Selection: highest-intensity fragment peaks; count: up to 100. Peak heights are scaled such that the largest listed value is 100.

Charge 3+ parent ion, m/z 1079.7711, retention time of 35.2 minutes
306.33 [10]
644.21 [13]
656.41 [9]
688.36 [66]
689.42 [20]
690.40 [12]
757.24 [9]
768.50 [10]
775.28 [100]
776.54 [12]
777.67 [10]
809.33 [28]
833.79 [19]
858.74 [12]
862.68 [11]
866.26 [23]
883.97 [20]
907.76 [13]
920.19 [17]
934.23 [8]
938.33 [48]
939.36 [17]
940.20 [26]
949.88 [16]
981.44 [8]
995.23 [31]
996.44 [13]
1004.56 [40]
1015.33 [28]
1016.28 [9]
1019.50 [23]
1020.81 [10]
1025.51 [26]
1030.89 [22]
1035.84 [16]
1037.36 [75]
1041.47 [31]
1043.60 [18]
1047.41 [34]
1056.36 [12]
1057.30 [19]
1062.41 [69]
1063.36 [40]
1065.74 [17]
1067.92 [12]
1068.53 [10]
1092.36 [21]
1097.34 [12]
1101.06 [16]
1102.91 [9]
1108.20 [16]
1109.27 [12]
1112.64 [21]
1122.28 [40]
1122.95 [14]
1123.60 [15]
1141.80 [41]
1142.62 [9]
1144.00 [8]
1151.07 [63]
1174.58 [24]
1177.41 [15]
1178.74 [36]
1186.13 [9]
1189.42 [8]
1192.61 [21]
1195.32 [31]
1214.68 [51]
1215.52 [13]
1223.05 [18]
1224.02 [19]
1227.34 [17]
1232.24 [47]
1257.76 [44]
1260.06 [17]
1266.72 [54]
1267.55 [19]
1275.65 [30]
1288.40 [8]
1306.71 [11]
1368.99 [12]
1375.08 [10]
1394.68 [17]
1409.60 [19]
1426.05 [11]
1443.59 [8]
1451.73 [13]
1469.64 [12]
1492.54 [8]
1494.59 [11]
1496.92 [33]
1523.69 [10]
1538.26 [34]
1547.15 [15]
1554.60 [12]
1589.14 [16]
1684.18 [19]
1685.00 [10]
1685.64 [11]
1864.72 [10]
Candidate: NNPES(ph)DEETNTDEETEQSAVYSPSANTAK, very likely
Mods: phosphorylation on S5
Error: +3.8 ppm
Explained intensity: 35%
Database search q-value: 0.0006
Protein: Serine/threonine-protein kinase 33 (Stk33, Q924X7)
Location: 399-427
Organism: Mus musculus
Measured neutral mass: 3236.291 Da
Fragment annotation: y8 775.28; y10 1037.36; y20-H2O²⁺ 1062.41; y7 688.36; y9 938.33; b21²⁺ 1232.24; y21²⁺ 1122.28; prec-H3PO4³⁺ 1047.41; b28-H3PO4²⁺ 1496.92; b8 995.23; y12 1195.32; b22²⁺ 1275.65; b7 866.26; y7 13C 689.42; b21-H2O²⁺ 1223.05; y9 13C 939.36; b18²⁺ 1065.74; b19²⁺ 1101.06; y22-H2O²⁺ or y12-H2O 1177.41; b18-H2O²⁺ 1056.36; y8-H2O 757.24

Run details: Material from Mus musculus was analysed. Sample details: run type: fraction series; material: testis; extract: phosphopeptides, SCX-IMAC enrichment; fraction: 3. The protein sample was treated with trypsin for digestion. Tandem mass spectra were obtained on LTQ Orbitrap by means of CID fragmentation. The fragment scans are low resolution (about ±0.5 m/z).